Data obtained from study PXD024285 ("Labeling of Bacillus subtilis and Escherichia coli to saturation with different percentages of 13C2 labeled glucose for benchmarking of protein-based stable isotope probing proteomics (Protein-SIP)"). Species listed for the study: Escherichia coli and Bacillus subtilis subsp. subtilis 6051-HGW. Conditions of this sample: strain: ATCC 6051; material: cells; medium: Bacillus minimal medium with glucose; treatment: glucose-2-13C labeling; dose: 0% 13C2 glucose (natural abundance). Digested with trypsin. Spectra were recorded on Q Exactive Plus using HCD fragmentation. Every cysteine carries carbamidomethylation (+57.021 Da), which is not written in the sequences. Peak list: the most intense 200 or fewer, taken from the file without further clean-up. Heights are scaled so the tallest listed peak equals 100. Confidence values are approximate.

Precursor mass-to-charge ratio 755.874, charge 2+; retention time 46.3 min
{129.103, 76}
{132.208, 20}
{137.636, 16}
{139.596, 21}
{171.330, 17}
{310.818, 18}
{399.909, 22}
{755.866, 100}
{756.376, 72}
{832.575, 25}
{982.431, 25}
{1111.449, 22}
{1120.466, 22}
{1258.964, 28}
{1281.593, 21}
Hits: {"KTVAESFSQEAADK": "low"}
Precursor neutral mass: 1509.733 Da
What each peak is: y1-H2O at 129.103 | y9 at 982.431 | y12 at 1281.593